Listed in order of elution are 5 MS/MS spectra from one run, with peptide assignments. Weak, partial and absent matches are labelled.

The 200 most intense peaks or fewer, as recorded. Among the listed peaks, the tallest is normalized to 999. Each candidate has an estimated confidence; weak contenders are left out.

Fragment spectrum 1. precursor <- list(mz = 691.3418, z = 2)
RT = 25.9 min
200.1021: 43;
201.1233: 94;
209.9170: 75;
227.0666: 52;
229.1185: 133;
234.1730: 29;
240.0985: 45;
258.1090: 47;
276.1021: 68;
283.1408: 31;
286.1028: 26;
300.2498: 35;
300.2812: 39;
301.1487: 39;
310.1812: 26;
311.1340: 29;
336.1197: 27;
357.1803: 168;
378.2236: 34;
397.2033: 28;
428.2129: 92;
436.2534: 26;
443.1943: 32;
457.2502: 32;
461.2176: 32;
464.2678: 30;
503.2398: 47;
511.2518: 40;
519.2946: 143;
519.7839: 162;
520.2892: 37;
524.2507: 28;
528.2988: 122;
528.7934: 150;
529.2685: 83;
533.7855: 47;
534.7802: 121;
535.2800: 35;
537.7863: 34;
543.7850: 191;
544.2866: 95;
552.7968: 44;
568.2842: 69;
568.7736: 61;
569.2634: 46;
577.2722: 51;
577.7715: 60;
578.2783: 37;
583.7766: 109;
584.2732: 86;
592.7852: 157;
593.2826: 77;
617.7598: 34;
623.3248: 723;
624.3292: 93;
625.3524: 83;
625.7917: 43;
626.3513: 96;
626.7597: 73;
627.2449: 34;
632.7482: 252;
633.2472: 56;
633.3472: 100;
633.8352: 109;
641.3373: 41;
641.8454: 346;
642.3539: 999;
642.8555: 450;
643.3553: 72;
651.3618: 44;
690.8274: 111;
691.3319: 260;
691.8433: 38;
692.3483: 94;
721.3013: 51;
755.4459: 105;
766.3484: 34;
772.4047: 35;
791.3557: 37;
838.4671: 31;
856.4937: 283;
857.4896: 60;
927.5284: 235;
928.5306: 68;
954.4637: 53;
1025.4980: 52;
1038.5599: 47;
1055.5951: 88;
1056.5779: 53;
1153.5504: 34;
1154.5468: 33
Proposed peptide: VEQATK[+4.0251]PS[+79.9663]FER[+6.0201] (near certain, 99%)
Mods: a SILAC label on K6, phosphorylation on S8 and a heavy SILAC label on R11
Formula: C50[13C]6H87[2H]4N16O22P
Source protein: RNA binding motif protein, X-linked-like-1 (RBMXL1, Q96E39)
Marked peaks: parent-H3PO4++ 642.3539, y5-H3PO4 623.3248, parent-H3PO4++ M+1 642.8555, y7-H3PO4 856.4937, y8-H3PO4 927.5284, b3 357.1803, b2 229.1185, y9-H3PO4++ 528.2988, y6-H3PO4 755.4459, a2 201.1233, y5-H3PO4 M+1 624.3292, b4 428.2129, y9-H3PO4 1055.5951, b5 529.2685, parent-H3PO4++ M+2 643.3553, y9-H2O++ 568.2842, y8-H3PO4 M+1 928.5306, y9-NH3++ 568.7736, y7-H3PO4 M+1 857.4896, y7 954.4637, y8 1025.4980, y5 721.3013, int. EQ 258.1090, int. EQ-H2O 240.0985, int. QA 200.1021, b5-H2O 511.2518, int. QAT 301.1487, y6-H3PO4++ 378.2236, y9 1153.5504, y9 M+1 1154.5468, y3 457.2502, int. QAT-H2O 283.1408, y8-H3PO4++ 464.2678, int. TK[+4.0251] 234.1730, y2 310.1812

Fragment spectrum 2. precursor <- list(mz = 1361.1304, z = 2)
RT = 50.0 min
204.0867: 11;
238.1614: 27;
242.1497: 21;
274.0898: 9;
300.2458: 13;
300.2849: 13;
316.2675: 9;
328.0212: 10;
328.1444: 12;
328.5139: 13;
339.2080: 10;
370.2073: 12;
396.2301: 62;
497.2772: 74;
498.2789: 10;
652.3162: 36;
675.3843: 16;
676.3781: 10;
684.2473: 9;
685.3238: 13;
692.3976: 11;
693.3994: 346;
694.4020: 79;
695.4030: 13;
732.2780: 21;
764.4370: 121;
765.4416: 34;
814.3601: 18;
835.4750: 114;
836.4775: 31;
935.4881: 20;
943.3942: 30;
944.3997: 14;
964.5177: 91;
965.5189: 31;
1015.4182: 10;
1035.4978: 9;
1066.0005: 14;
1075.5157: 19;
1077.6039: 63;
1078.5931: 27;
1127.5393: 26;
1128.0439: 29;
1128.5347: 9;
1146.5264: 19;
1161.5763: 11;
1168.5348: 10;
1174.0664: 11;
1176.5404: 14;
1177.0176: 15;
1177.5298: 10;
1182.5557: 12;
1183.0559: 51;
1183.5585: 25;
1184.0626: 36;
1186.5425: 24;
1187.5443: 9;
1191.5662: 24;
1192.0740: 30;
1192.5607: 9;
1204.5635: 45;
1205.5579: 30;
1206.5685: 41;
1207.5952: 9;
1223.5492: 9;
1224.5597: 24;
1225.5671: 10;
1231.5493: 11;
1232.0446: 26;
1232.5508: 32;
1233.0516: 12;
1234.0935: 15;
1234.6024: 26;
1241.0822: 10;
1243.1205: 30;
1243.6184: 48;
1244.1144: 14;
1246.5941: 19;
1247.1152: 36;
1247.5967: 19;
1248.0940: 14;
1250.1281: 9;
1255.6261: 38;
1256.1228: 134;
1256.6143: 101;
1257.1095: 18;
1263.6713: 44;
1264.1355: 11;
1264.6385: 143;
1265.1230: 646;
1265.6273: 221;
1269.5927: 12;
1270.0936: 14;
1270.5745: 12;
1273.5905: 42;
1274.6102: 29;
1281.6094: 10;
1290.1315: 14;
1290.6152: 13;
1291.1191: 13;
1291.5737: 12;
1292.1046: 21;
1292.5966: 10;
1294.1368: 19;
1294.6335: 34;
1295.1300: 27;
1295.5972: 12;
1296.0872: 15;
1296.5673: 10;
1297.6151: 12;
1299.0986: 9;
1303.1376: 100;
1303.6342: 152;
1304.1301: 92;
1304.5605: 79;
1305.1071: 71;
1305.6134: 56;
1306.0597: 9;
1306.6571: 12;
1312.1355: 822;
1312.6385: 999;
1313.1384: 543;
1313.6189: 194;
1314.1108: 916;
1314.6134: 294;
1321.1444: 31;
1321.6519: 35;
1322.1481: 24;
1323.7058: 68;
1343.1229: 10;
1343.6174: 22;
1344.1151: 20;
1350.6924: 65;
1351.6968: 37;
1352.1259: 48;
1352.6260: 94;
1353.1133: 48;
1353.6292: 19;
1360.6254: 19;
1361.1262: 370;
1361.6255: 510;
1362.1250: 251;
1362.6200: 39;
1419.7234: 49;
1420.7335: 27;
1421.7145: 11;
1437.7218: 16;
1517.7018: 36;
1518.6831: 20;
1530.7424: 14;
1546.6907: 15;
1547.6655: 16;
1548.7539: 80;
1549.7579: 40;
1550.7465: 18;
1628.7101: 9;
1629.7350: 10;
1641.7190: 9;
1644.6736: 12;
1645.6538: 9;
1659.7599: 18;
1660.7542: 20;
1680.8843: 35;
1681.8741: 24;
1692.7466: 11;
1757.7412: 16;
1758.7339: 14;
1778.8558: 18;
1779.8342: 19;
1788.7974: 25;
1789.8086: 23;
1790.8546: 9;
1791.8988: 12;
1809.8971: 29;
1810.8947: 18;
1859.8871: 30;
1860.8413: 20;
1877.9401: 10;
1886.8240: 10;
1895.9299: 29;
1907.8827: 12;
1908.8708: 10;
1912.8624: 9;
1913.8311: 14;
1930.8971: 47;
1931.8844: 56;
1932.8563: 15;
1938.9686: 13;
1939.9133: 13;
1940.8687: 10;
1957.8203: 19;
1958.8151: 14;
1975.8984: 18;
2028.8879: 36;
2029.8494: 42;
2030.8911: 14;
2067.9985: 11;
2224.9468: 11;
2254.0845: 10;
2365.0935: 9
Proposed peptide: IQQGEEEEK[+4.0251]ES[+79.9663]SGEIEAAPVTGTGR[+6.0201] (very likely, 95%)
Mods: a SILAC label on K9, phosphorylation on S11 and a heavy SILAC label on R25
Formula: C101[13C]6H172[2H]4N31O49P
Source protein: HEAT repeat-containing protein 6 (HEATR6, Q6AI08)
Marked peaks: parent-H3PO4++ M+1 1312.6385, parent-H3PO4++ 1312.1355, parent-H3PO4++ M+2 1313.1384, parent++ M+1 1361.6255, parent++ 1361.1262, y7 693.3994, parent++ M+2 1362.1250, y8 764.4370, y9 835.4750, parent-NH3++ 1352.6260, y10 964.5177, y16-H3PO4 1548.7539, y7 M+1 694.4020, y5 497.2772, y14 1350.6924, y11 1077.6039, y4 396.2301, b18-H3PO4 M+1 1931.8844, y15-H3PO4 1419.7234, parent-H2O++ 1352.1259, b18-H3PO4 1930.8971, b10 1204.5635, y13 1263.6713, b11-H3PO4 1273.5905, b10 M+2 1206.5685, y16-H3PO4 M+1 1549.7579, parent++ M+3 1362.6200, y14 M+1 1351.6968, y15 1517.7018, b18 2028.8879, y17-H3PO4 1680.8843, y8 M+1 765.4416, y23-NH3++ M+1 1232.5508, y9 M+1 836.4775, y10 M+1 965.5189, b8 943.3942, b10 M+1 1205.5579, y23-H3PO4++ M+1 1192.0740, y22-H3PO4++ M+1 1128.0439, y15-H3PO4 M+1 1420.7335, y2 238.1614, y23-NH3++ 1232.0446, y22-H3PO4++ 1127.5393, b16-H3PO4 1788.7974, y23-H3PO4++ 1191.5662, y17-H3PO4 M+1 1681.8741, b10-H2O 1186.5425, b16-H3PO4 M+1 1789.8086, b2 242.1497, b15-H3PO4 M+1 1660.7542, b9 1075.5157, b17 1957.8203, y17 1778.8558, b7 814.3601, b15-H3PO4 1659.7599, b15 1757.7412, y7-H2O 675.3843, b14-H3PO4 1546.6907, y22++ 1176.5404, b8 M+1 944.3997, b17 M+1 1958.8151, b15 M+1 1758.7339, b6 685.3238, y7 M+2 695.4030, y19-H3PO4 1938.9686, y23-NH3++ M+2 1233.0516, b14 1644.6736, y24-H2O++ 1295.5972, y18 1907.8827, b3 370.2073, y23-H2O++ 1231.5493, y20-H3PO4 2067.9985, y5 M+1 498.2789, y7-NH3 676.3781, y22-H3PO4 2254.0845, y3 339.2080, y18 M+1 1908.8708, y16-H2O 1628.7101, b10-H2O M+1 1187.5443

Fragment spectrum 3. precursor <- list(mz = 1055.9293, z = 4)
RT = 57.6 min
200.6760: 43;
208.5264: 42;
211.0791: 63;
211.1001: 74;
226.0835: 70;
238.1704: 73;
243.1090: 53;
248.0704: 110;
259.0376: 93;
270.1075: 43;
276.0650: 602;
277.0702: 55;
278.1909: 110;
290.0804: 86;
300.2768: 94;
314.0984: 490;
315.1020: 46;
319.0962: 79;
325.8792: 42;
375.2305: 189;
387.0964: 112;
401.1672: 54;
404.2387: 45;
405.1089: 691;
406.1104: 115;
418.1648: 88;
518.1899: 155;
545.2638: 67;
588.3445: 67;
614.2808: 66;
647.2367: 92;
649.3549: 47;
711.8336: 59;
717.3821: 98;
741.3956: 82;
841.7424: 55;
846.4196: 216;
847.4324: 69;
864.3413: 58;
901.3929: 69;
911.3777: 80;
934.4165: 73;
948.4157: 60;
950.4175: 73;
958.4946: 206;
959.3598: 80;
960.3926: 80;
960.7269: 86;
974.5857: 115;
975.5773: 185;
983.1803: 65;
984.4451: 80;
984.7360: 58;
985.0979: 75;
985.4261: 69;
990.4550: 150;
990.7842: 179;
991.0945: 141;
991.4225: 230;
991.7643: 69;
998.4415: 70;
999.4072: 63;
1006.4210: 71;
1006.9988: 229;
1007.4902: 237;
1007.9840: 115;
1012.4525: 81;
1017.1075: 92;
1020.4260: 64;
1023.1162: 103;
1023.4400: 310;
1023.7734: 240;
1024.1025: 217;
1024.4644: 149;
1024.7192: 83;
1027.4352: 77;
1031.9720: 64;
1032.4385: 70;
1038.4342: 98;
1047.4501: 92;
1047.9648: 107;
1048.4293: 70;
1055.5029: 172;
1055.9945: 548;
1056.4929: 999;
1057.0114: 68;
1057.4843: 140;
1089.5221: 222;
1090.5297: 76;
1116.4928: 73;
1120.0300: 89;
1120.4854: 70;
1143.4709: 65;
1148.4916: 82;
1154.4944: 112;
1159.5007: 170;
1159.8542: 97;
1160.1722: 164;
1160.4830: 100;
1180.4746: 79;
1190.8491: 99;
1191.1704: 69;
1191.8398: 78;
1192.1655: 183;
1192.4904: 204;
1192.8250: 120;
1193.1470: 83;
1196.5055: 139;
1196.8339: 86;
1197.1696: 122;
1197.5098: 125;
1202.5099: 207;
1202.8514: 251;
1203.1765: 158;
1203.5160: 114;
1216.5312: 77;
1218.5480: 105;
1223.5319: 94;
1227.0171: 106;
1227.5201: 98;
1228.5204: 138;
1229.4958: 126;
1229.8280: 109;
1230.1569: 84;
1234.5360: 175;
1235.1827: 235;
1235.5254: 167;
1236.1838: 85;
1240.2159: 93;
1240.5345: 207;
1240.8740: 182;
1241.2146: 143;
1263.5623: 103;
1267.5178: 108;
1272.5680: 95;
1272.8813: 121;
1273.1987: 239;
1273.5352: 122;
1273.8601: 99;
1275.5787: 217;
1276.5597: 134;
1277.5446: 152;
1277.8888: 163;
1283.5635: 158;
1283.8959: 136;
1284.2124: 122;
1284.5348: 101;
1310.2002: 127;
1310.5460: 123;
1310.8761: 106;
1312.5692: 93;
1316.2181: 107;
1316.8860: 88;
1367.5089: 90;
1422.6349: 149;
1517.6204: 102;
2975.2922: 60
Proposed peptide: DC[+57.0215]ELENQEAHEQDGNDELK[+4.0251]DS[+79.9663]EEFGENEEENVHSK[+4.0251] (very likely, 90%)
Mods: carbamidomethylation on C2, a SILAC label on K19, phosphorylation on S21 and a SILAC label on K35
Formula: C165H239[2H]8N48O78PS
Source protein: SAFB-like transcription modulator (SLTM, Q9NWH9)
Marked peaks: b3 405.1089, b2 276.0650, y31+++ 1235.1827, y9 1089.5221, y11 1275.5787, y7 846.4196, y3 375.2305, y21-H3PO4++ 1234.5360, y31+++ M+1 1235.5254, y21++ 1283.5635, b4 518.1899, y12 1422.6349, y32+++ 1272.8813, b3 M+1 406.1104, b3-H2O 387.0964, a2 248.0704, y17++ 1047.9648, y10 1218.5480, b26-H3PO4++ 1517.6204, y19-NH3++ 1160.4830, y6 717.3821, b5 647.2367, y19-H3PO4++ 1120.0300, y9 M+1 1090.5297, y2 238.1704, y9++ 545.2638, y5 588.3445, y12++ 711.8336, b2 M+1 277.0702

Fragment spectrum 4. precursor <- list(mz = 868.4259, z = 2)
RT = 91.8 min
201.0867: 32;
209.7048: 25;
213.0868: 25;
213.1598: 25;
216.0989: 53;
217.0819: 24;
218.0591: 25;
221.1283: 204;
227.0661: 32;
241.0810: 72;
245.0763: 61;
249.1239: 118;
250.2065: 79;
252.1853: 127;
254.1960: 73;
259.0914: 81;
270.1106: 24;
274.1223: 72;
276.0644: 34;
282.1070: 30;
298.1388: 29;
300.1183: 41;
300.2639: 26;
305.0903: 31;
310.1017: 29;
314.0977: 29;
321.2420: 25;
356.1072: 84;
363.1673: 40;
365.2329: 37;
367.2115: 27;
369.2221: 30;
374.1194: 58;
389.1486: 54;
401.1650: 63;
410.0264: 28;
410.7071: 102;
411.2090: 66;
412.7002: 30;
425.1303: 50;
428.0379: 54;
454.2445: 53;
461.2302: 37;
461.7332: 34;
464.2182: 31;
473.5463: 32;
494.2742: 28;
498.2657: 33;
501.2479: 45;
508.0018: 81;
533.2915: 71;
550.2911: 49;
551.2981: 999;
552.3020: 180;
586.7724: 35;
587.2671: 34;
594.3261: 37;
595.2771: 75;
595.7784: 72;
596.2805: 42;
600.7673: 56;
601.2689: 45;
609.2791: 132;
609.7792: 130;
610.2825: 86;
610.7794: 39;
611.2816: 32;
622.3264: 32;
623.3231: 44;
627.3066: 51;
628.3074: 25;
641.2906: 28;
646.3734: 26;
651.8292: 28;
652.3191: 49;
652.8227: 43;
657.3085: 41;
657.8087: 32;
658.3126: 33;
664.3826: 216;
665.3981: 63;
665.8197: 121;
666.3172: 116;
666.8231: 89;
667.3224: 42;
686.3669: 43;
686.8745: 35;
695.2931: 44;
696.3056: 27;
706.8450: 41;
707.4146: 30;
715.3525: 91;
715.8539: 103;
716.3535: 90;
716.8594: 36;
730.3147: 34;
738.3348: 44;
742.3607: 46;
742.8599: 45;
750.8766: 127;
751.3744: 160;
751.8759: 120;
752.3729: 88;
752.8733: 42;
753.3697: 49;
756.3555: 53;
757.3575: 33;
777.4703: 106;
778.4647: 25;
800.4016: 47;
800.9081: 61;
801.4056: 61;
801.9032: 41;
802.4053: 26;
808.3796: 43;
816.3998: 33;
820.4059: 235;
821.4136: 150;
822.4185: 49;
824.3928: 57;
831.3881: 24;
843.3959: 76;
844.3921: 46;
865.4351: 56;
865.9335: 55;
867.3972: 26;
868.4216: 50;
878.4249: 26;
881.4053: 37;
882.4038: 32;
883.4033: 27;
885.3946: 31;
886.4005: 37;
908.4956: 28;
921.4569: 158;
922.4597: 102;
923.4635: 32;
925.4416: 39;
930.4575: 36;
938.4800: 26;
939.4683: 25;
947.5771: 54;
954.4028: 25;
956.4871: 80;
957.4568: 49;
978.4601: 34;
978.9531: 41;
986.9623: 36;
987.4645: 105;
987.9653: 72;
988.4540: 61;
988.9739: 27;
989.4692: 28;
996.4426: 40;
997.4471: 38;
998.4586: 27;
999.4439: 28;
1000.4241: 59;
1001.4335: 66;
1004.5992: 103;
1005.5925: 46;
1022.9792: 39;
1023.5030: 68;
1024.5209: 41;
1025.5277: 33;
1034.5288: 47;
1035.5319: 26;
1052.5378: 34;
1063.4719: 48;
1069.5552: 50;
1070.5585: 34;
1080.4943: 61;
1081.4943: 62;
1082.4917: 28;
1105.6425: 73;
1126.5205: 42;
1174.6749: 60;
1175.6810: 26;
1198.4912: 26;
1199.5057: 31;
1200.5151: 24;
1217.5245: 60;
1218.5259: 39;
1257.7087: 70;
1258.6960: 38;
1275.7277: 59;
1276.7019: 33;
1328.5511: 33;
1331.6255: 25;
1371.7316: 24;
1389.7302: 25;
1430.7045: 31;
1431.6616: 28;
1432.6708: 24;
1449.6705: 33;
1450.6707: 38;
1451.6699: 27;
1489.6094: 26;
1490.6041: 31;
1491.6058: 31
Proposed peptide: TFNTS[+79.9663]TGGLLLPSDTK[+4.0251] (likely, 80%); else TFNT[+79.9663]STGGLLLPSDTK[+4.0251] (long shot, 20%)
Same sequence; the site is what is uncertain.
Source protein: X-ray repair cross-complementing protein 6 (XRCC6, P12956)
Marked peaks (best match): y5 551.2981, y6 664.3826, a2 221.1283, y5 M+1 552.3020, y2 252.1853, b2 249.1239, y7 777.4703, y10 1004.5992, y11 1105.6425, y5-H2O 533.2915, int. PSDT 401.1650, y12-H3PO4 1174.6749, y9 947.5771, int. TGG 216.0989, y4 454.2445, int. PSD 300.1183, b3 363.1673, b4 464.2182, int. PSD-H2O 282.1070, y3 367.2115, y6-H2O 646.3734, y12-H3PO4 M+1 1175.6810

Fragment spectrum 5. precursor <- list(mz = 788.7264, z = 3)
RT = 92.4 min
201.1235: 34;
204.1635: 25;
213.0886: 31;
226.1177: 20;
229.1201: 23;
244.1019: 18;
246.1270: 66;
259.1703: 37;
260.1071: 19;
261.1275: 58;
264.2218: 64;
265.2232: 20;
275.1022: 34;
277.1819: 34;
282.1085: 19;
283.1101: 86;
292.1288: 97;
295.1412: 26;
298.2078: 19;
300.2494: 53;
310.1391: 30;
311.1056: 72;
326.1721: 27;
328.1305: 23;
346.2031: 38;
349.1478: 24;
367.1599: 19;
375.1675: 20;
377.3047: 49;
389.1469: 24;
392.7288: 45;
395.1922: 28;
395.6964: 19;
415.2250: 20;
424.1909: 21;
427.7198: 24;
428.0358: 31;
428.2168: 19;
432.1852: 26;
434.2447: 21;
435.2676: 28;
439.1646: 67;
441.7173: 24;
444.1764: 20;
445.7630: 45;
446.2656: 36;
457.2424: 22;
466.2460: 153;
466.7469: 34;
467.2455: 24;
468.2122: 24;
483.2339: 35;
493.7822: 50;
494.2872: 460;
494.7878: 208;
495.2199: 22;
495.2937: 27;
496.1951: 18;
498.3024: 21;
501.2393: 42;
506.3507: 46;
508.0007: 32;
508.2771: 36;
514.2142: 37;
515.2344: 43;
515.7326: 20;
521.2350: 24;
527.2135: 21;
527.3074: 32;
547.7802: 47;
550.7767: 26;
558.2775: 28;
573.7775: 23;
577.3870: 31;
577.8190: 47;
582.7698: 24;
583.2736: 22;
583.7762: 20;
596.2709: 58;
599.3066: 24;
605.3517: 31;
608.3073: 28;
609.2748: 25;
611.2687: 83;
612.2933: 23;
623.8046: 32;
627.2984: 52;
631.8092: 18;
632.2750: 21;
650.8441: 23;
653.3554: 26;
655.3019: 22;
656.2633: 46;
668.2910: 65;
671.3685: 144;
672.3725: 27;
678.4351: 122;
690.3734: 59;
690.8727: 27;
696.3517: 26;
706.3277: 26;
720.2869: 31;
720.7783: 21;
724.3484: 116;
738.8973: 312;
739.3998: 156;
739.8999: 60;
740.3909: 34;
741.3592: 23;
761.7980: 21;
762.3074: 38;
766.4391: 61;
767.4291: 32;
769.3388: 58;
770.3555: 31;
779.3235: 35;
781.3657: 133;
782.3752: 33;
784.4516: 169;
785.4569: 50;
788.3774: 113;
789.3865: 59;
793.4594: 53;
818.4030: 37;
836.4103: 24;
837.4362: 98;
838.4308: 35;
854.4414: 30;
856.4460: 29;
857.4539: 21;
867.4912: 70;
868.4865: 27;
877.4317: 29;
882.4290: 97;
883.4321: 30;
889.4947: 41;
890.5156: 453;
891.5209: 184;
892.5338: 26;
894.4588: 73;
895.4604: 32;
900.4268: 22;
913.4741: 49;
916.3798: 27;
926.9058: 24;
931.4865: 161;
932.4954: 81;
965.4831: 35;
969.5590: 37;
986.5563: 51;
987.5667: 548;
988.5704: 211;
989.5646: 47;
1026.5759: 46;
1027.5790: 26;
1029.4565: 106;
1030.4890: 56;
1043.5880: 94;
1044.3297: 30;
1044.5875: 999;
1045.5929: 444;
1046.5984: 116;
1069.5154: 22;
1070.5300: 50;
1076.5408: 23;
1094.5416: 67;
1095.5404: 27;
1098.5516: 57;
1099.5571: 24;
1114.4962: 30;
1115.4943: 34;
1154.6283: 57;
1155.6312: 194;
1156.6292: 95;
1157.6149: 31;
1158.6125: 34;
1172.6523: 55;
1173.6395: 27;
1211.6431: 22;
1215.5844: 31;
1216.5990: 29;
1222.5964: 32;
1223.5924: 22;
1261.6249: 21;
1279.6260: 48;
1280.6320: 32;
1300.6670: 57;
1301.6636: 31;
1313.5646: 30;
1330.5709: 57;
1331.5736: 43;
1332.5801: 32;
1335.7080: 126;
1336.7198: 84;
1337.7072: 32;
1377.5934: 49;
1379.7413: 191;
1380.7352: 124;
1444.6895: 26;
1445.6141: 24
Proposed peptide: GSK[+4.0251]S[+79.9663]PDLLM[+15.9949]YQGPPDTAEIIK[+4.0251] (near certain, 98%)
Mods: a SILAC label on K3, phosphorylation on S4, oxidation on M9 and a SILAC label on K21
Formula: C100H155[2H]8N24O37PS
Source protein: Alpha-ketoglutarate dehydrogenase component 4 (KGD4, P82909)
Marked peaks: y10 1044.5875, y9 987.5667, y9++ 494.2872, y8 890.5156, y10 M+1 1045.5929, y9 M+1 988.5704, y9++ M+1 494.7878, y11-NH3 1155.6312, y8 M+1 891.5209, b8-H3PO4 784.4516, b9-H3PO4 931.4865, b9-H3PO4++ 466.2460, b7-H3PO4 671.3685, y12 1335.7080, y6 678.4351, y10 M+2 1046.5984, b9 1029.4565, b8 882.4290, int. YQ 292.1288, y11-NH3 M+1 1156.6292, int. M[+15.9949]Y-CO 283.1101, y12 M+1 1336.7198, int. PPDTAE 611.2687, b9-H3PO4 M+1 932.4954, int. M[+15.9949]Y 311.1056, int. M[+15.9949]YQ 439.1646, b10-H3PO4 1094.5416, y2 264.2218, b7 769.3388, int. LM[+15.9949] 261.1275, y11-H2O 1154.6283, y11 1172.6523, y7 793.4594, int. PDTAEI 627.2984, b8-H3PO4 M+1 785.4569, b12 1377.5934, y3 377.3047, b12-H3PO4 1279.6260, b10-H3PO4++ 547.7802, y11-H2O++ 577.8190, b6 656.2633, y10-H2O 1026.5759, y4 506.3507, y8++ 445.7630, b8-H3PO4++ 392.7288, b9++ 515.2344, b4-H3PO4 346.2031, b3-H2O 259.1703, int. PDTAE 514.2142, y9-H2O 969.5590, y8++ M+1 446.2656, int. DL-CO 201.1235, b9-H3PO4++ M+1 466.7469, b3 277.1819, b11-H3PO4 1222.5964, b12-H3PO4 M+1 1280.6320, int. PD 213.0886, y5 577.3870, b8 M+1 883.4321, int. PPD 310.1391, b6-H3PO4 558.2775, b7-H3PO4 M+1 672.3725, int. PDL 326.1721, y9++ M+2 495.2937, b10-H3PO4 M+1 1095.5404, y10-H2O M+1 1027.5790, b8++ 441.7173, b9-H3PO4++ M+2 467.2455, int. DL 229.1201, b11-H3PO4 M+1 1223.5924, int. LM[+15.9949]Y 424.1909, y2 M+1 265.2232, b9++ M+1 515.7326, b4 444.1764, int. GPPD 367.1599

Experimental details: The sample analysed here came from Homo sapiens. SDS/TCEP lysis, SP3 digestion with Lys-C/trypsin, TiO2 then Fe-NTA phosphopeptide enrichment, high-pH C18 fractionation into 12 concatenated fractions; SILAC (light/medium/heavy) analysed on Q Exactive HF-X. Conditions of this sample: strain: Jurkat (CD22BBz CAR clone) co-incubated with NALM6; material: cells; time: 15 min co-incubation; extract: phosphopeptides (TiO2 and Fe-NTA enrichment); fraction: high pH fraction 5. Protease: trypsin. MS2 spectra: HCD, acquired on Q Exactive HF-X.